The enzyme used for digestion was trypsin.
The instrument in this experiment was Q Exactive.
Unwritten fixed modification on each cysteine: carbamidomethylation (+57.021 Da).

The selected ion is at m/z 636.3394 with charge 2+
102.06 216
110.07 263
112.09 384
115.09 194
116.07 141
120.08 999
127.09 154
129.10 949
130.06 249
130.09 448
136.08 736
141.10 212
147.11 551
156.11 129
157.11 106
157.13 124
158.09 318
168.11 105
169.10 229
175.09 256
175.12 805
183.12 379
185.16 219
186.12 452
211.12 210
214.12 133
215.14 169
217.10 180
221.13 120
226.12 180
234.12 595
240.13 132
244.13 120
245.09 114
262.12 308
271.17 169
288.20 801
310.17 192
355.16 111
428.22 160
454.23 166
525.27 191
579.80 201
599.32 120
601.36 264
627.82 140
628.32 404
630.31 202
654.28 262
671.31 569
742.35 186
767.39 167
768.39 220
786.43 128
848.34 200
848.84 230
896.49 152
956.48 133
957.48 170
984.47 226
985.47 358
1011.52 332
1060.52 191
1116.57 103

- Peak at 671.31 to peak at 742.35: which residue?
  Between the peaks lies a gap of 71.04, matching alanine (A), for which the residue mass is 71.04.

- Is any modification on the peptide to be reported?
  None to report.

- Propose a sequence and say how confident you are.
  - RAAEQDAIELR, 99%

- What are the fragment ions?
  immonium E 102.06, immonium R-NH3 112.09, y1-H2O 157.11, y1-NH3 158.09, y1 175.12, b2-NH3 211.12, y2-NH3 271.17, y2 288.20, b4 428.22, y5 601.36, p-NH3²⁺ 627.82, b6-NH3 654.28, b6 671.31, b7 742.35, a9 956.48, b9 984.47

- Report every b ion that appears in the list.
  b4, b6, b7 and b9.

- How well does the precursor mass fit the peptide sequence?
  We calculate m/z 636.3388, so the error is +1.0 ppm.

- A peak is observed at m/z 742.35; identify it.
  Identity of m/z 742.35: b7 - the first 7 residues (RAAEQDA), charge 1+.